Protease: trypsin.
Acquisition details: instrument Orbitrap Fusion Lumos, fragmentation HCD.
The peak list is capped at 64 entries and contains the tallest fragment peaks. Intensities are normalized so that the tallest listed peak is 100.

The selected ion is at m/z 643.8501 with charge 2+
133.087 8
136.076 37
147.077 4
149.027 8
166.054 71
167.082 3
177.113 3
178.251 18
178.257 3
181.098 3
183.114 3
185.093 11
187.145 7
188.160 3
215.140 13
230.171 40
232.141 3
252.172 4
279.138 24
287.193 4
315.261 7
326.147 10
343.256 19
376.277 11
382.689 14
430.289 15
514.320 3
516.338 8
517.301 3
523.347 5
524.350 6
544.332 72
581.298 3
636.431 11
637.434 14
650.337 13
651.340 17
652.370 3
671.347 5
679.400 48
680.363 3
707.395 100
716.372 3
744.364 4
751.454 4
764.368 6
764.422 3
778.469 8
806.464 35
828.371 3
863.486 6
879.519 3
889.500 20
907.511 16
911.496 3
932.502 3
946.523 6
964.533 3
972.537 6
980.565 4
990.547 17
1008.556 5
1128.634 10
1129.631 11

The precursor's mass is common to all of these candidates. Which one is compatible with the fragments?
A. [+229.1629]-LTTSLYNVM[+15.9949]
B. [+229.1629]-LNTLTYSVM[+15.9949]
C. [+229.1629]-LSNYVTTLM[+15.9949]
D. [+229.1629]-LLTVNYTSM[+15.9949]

Option C. Per candidate, the matched b and y ions number 2 for A, 2 for B, 9 for C and 2 for D.

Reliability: almost certain
Peak identities: 166.054: y1 +M[+15.9949]; 279.138: y2 +L; 343.256: b1 +[+229.1629]-L; 430.289: b2 +S; 544.332: b3 +N; 707.395: b4 +Y; 806.464: b5 +V; 907.511: b6 +T; 1008.556: b7 +T; 215.140: y2-CH4SO; 889.500: b6-H2O; 990.547: b7-H2O; 315.261: a1; 516.338: a3; 679.400: a4; 778.469: a5; 879.519: a6; 980.565: a7; 136.076: immonium Y; 230.171: whole tag